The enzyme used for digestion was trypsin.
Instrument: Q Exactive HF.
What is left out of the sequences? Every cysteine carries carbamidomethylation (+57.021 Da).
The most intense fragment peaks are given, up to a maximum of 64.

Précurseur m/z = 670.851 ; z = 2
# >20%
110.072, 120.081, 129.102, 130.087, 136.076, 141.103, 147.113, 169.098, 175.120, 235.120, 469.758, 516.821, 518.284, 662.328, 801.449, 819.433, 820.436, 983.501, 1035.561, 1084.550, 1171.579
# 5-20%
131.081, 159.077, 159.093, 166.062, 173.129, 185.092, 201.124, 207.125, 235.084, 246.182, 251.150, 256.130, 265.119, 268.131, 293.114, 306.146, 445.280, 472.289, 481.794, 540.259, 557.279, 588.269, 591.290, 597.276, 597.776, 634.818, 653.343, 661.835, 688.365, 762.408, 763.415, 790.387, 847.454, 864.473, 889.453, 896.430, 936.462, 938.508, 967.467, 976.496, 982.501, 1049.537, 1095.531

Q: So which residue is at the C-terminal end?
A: Lysine (K).

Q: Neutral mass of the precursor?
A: Result 1339.687 Da; calc: (m/z − 1.00728) × 2.

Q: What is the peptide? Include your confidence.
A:
1. SAFPHLQDAQVK, 99%

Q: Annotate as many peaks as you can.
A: 110.072 [immonium H]; 120.081 [immonium F]; 129.102 [y1-H2O]; 130.087 [y1-NH3]; 131.081 [a2]; 147.113 [y1]; 159.077 [b2]; 207.125 [int PH-CO]; 235.120 [int PH]; 246.182 [y2]; 251.150 [int HL]; 306.146 [b3]; 445.280 [y4]; 469.758 [y8++]; 518.284 [y9++]; 540.259 [b5]; 591.290 [int PHLQD]; 653.343 [b6]; 662.328 [int PHLQDA]; 688.365 [y6]; 801.449 [y7]; 896.430 [b8]; 938.508 [y8]; 967.467 [b9]; 1035.561 [y9]; 1095.531 [b10]